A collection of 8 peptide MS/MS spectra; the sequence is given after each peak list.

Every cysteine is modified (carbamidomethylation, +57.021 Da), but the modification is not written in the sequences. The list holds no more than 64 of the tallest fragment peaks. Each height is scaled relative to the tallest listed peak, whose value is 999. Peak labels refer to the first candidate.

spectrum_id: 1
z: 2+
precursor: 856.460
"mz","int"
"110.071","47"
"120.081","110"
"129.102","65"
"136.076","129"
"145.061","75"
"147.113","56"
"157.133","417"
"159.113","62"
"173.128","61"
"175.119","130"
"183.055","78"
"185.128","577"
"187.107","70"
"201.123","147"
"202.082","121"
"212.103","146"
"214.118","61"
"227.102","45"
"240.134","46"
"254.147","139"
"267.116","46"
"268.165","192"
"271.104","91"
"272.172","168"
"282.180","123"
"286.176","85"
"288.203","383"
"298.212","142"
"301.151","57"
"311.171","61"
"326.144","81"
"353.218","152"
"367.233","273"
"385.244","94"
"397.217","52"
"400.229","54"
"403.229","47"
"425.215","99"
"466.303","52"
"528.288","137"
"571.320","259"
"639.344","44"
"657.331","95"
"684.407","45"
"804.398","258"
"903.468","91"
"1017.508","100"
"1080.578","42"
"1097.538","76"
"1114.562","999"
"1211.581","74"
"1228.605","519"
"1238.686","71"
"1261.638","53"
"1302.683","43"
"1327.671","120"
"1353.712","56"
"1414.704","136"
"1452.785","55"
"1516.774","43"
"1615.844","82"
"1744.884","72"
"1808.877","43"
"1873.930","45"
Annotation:
175.119 y1
272.172 y2
400.229 y3
528.288 y4
657.331 y5
804.398 y6
903.468 y7
1017.508 y8
1114.562 y9
1228.605 y10
1327.671 y11
1414.704 y12
185.128 b2
298.212 b3
385.244 b4
1097.538 y9-NH3
1211.581 y10-NH3
367.233 b4-H2O
466.303 b5-H2O
157.133 a2
159.113 internal-SV-CO
173.128 internal-LS-CO
187.107 internal-SV
201.123 internal-LS
212.103 internal-NP
214.118 internal-VN
301.151 internal-SVN
311.171 internal-VNP
326.144 internal-NPN
425.215 internal-VNPN
120.081 Imm-F
Ranking:
1. AILSVNPNVFEQQPR (0.99)
Elemental formula: C76H122N22O23 | Theoretical neutral mass: 1710.9053 Da | Matched intensity: 65% | Order not shown by the fragments: A1-I2

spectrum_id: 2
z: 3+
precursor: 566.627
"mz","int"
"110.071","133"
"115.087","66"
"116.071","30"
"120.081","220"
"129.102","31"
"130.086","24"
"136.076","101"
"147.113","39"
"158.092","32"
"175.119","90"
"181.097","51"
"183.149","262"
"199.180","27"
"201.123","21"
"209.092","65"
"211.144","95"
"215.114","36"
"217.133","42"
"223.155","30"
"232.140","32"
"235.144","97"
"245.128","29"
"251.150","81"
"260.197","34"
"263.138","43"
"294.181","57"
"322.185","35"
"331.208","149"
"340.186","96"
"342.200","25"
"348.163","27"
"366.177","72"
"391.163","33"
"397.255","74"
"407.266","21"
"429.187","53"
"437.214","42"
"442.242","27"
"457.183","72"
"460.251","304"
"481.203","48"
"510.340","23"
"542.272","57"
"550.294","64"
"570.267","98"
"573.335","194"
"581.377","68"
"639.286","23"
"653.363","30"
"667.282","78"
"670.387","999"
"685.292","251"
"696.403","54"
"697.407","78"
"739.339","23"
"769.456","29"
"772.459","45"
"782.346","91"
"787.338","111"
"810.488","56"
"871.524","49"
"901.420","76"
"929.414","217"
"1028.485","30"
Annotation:
175.119 y1
232.140 y2
331.208 y3
460.251 y4
573.335 y5
670.387 y6
769.456 y7
457.183 b4
570.267 b5
685.292 b6
782.346 b7
929.414 b8
1028.485 b9
158.092 y1-NH3
215.114 y2-NH3
442.242 y4-H2O
653.363 y6-NH3
667.282 b6-H2O
429.187 a4
542.272 a5
901.420 a8
183.149 internal-PI-CO
211.144 internal-PI
217.133 internal-PF-CO
223.155 internal-HL-CO
245.128 internal-PF
251.150 internal-HL
340.186 internal-PIE
342.200 internal-IEV
366.177 internal-DHL
481.203 internal-DHLD
110.071 Imm-H
120.081 Imm-F
Ranking:
1. GFDHLDPFVPIEVGR (0.99)
Elemental formula: C79H116N20O22 | Theoretical neutral mass: 1696.8573 Da | Matched intensity: 73% | Order not shown by the fragments: G1-H4

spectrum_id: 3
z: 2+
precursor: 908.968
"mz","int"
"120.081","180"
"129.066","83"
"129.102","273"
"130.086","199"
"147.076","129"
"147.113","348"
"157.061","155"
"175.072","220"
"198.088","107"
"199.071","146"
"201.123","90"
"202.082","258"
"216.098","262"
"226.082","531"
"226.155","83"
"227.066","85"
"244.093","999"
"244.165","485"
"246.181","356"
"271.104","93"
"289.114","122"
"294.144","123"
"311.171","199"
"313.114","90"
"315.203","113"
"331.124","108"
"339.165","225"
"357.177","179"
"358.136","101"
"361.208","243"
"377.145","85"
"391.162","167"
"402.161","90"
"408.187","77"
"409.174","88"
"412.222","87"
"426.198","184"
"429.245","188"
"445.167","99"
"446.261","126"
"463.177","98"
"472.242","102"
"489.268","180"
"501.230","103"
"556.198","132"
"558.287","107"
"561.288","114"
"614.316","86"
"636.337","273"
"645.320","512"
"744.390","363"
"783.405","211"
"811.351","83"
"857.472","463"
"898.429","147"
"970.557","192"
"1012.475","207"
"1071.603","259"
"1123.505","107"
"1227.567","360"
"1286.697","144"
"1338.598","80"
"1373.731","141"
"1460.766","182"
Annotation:
147.113 y1
244.165 y2
315.203 y3
429.245 y4
558.287 y5
645.320 y6
744.390 y7
857.472 y8
970.557 y9
1071.603 y10
1286.697 y12
1373.731 y13
1460.766 y14
244.093 b2
357.177 b3
129.102 y1-H2O
130.086 y1-NH3
226.155 y2-H2O
412.222 y4-NH3
226.082 b2-H2O
227.066 b2-NH3
339.165 b3-H2O
426.198 b4-H2O
216.098 a2
147.076 internal-SS-CO
157.061 internal-SS-H2O
175.072 internal-SS
201.123 internal-LS
313.114 internal-SEN-H2O
331.124 internal-SEN
402.161 internal-SENA
Ranking:
1. ENLSSSQTIIVSENAPK (0.99)
Elemental formula: C76H129N21O30 | Theoretical neutral mass: 1815.9214 Da | Matched intensity: 60% | Order not shown by the fragments: E1-N2, S6-Q7

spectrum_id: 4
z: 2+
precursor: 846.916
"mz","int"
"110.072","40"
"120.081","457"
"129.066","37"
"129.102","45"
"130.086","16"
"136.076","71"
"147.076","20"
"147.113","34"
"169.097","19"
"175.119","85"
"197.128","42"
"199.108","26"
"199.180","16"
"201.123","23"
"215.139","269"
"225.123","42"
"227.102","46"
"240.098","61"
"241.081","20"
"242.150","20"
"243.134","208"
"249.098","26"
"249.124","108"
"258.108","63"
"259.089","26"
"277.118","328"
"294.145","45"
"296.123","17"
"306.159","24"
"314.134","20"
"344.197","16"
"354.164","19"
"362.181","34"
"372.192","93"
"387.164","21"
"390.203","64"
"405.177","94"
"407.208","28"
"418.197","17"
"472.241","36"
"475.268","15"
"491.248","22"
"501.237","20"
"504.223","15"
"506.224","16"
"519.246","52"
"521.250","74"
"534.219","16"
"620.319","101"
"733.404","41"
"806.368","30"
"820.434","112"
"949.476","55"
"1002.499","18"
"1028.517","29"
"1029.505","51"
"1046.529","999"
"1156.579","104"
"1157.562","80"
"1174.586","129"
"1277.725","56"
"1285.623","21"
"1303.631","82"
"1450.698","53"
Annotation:
175.119 y1
306.159 y2
407.208 y3
521.250 y4
620.319 y5
733.404 y6
820.434 y7
949.476 y8
1046.529 y9
1174.586 y10
1303.631 y11
1450.698 y12
243.134 b2
390.203 b3
519.246 b4
504.223 y4-NH3
1028.517 y9-H2O
1029.505 y9-NH3
1156.579 y10-H2O
1157.562 y10-NH3
1285.623 y11-H2O
225.123 b2-H2O
372.192 b3-H2O
501.237 b4-H2O
215.139 a2
491.248 a4
199.108 internal-PE-CO
201.123 internal-SI
227.102 internal-PE
240.098 internal-EQ-H2O
249.124 internal-FE-CO
258.108 internal-EQ
277.118 internal-FE
296.123 internal-PES-H2O
314.134 internal-PES
387.164 internal-FEQ-H2O
405.177 internal-FEQ
120.081 Imm-F
Ranking:
1. EIFEQPESIVNTMR (0.99)
Elemental formula: C73H117N19O25S | Theoretical neutral mass: 1691.8189 Da | Matched intensity: 85% | Order not shown by the fragments: E1-I2

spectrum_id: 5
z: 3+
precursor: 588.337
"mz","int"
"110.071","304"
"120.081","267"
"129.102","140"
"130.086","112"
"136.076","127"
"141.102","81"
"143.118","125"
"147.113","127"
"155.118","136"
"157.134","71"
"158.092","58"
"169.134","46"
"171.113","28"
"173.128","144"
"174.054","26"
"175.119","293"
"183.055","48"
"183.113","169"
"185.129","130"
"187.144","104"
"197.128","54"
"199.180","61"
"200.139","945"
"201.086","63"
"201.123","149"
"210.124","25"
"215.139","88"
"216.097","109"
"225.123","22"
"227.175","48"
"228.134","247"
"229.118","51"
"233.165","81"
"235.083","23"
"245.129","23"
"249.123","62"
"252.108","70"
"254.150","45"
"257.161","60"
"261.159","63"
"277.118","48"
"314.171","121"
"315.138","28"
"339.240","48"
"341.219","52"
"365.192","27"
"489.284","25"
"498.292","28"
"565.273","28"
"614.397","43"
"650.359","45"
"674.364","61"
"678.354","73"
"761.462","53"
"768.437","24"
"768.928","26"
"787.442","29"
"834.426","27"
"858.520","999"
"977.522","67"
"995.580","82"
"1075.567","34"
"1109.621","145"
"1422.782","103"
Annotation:
175.119 y1
614.397 y5
761.462 y6
858.520 y7
995.580 y8
498.292 y8(2+)
1109.621 y9
1422.782 y12
228.134 b2
341.219 b3
158.092 y1-NH3
210.124 b2-H2O
200.139 a2
157.134 internal-LA-CO
185.129 internal-LA
199.180 internal-IL-CO
201.086 internal-AE
227.175 internal-IL
233.165 internal-FI-CO
245.129 internal-PF
252.108 internal-NH
261.159 internal-FI
314.171 internal-LAE
365.192 internal-INH
110.071 Imm-H
120.081 Imm-F
Ranking:
1. NILAEINHPFIVNLR (0.99)
Elemental formula: C81H131N23O21 | Theoretical neutral mass: 1761.9890 Da | Matched intensity: 63% | Order not shown by the fragments: N1-I2, A4-I6, I11-L14

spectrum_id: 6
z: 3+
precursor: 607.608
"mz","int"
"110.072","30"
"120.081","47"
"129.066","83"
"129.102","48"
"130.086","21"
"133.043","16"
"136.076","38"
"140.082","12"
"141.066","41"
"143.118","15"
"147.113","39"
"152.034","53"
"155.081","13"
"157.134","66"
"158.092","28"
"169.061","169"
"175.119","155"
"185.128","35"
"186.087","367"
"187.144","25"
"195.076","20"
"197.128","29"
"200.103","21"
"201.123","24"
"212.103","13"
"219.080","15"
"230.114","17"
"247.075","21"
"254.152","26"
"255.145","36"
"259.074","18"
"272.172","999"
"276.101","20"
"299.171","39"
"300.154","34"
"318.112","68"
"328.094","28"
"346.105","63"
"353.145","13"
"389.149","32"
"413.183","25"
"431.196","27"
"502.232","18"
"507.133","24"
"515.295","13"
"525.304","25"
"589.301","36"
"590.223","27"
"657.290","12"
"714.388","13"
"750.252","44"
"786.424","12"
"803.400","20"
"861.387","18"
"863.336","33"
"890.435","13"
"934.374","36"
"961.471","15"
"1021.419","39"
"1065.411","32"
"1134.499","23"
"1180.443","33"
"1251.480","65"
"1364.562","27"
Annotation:
175.119 y1
272.172 y2
515.295 y4
861.387 y7
431.196 y7(2+)
1021.419 y8
1134.499 y9
186.087 b2
299.171 b3
255.145 y2-NH3
169.061 b2-NH3
158.092 a2
157.134 internal-IA-CO
185.128 internal-IA
219.080 internal-DM-CO
247.075 internal-DM
300.154 internal-IAD
318.112 internal-ADM
389.149 internal-ADMA
507.133 internal-CCAD
133.043 Imm-C(cam)
Ranking:
1. GQIADMALCCADKDPR (0.99)
Elemental formula: C72H121N23O26S3 | Theoretical neutral mass: 1819.8015 Da | Matched intensity: 64% | Order not shown by the fragments: G1-Q2, A4-A7, C10-D12, K13-D14

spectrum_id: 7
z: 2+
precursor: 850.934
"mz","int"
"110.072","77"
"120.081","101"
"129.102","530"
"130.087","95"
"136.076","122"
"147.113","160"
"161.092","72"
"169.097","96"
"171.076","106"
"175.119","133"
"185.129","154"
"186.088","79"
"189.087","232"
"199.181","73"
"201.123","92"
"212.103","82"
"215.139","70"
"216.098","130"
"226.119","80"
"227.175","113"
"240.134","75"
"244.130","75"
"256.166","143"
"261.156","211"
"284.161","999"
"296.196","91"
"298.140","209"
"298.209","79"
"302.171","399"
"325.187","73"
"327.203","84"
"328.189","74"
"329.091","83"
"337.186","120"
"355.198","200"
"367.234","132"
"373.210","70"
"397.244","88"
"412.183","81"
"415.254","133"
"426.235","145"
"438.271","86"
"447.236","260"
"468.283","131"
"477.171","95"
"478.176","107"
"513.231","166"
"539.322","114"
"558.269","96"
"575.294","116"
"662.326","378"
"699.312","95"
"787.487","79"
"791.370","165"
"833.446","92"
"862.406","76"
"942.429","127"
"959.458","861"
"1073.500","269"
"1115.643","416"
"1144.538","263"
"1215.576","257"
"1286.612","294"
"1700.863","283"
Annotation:
147.113 y1
261.156 y2
447.236 y3
575.294 y4
662.326 y5
791.370 y6
862.406 y7
959.458 y8
1073.500 y9
1144.538 y10
1215.576 y11
1286.612 y12
189.087 b2
302.171 b3
415.254 b4
129.102 y1-H2O
130.087 y1-NH3
244.130 y2-NH3
558.269 y4-NH3
942.429 y8-NH3
171.076 b2-H2O
284.161 b3-H2O
397.244 b4-H2O
468.283 b5-H2O
539.322 b6-H2O
161.092 a2
1700.863 precursor
169.097 internal-PA
185.129 internal-LA
186.088 internal-AN
199.181 internal-IL-CO
201.123 internal-SI
212.103 internal-NP
216.098 internal-SQ
227.175 internal-IL
256.166 internal-LAA
298.140 internal-PAE
327.203 internal-LAAA
412.183 internal-NPAE
513.231 internal-PAESQ
699.312 internal-PAESQW
Ranking:
1. TSILAAANPAESQWNK (0.99)
Elemental formula: C74H117N21O25 | Theoretical neutral mass: 1699.8529 Da | Matched intensity: 76% | Order not shown by the fragments: T1-S2

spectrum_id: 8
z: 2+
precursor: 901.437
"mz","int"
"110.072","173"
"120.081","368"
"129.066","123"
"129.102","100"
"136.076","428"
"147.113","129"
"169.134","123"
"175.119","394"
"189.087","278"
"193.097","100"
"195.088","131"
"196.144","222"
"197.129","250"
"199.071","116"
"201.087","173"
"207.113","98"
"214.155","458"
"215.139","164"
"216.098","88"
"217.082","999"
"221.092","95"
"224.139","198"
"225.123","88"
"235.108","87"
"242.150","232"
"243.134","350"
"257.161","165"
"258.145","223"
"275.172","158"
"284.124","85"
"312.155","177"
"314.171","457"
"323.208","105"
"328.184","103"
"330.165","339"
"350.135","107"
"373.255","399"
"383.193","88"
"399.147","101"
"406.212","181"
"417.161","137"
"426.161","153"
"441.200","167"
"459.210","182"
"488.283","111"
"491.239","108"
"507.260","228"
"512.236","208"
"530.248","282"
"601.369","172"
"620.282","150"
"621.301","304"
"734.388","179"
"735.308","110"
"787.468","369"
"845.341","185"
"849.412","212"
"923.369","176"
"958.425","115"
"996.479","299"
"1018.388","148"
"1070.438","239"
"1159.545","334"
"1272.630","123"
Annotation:
147.113 y1
275.172 y2
406.212 y3
507.260 y4
621.301 y5
734.388 y6
849.412 y7
996.479 y8
1159.545 y9
1272.630 y10
217.082 b2
330.165 b3
459.210 b4
530.248 b5
129.102 y1-H2O
257.161 y2-H2O
258.145 y2-NH3
199.071 b2-H2O
312.155 b3-H2O
441.200 b4-H2O
512.236 b5-H2O
189.087 a2
201.087 internal-EA
215.139 internal-EI-CO
216.098 internal-NT
225.123 internal-EI-H2O
243.134 internal-EI
314.171 internal-IEA
120.081 Imm-F
136.076 Imm-Y
Ranking:
1. SEIEALYFDINTMQK (0.99)
Elemental formula: C80H124N18O27S | Theoretical neutral mass: 1800.8604 Da | Matched intensity: 56% | Order not shown by the fragments: S1-E2

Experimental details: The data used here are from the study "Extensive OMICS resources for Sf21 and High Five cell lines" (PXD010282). The study covers Spodoptera frugiperda and Trichoplusia ni. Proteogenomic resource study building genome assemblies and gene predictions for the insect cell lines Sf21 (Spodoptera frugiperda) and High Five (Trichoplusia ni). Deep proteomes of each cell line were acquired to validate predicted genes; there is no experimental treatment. The peptides come from proteins digested with trypsin. Fragment m/z values are singly charged equivalents where a charge could be assigned, and as recorded otherwise.